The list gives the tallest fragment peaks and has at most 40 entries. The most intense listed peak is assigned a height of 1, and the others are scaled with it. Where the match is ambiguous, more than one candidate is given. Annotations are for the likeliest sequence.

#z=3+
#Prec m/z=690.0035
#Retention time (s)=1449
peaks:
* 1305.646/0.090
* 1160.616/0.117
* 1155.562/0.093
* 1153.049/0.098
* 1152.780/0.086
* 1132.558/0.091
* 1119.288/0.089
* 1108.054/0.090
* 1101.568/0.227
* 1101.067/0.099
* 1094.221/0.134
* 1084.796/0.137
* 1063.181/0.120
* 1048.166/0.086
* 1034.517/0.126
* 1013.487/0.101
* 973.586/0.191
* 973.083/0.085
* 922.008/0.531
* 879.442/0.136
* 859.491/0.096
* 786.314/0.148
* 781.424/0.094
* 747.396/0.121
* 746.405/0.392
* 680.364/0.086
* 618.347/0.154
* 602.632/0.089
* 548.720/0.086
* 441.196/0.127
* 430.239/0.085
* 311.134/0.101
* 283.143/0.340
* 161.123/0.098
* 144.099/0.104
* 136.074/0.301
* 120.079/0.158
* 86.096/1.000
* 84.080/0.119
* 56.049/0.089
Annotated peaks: none made
Possible peptides: no reliable match
Observed mass: 2066.989 Da

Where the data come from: Sample species: Sus scrofa domesticus. The sample: strain: Large White x Landrace crossbred sows; time: day 6 after onset of estrus or insemination; method: Agilent 6550 Q-TOF, reversed-phase C18, positive ESI, auto MS/MS. Enzyme used for proteolysis: trypsin. Ions fragmented via CID.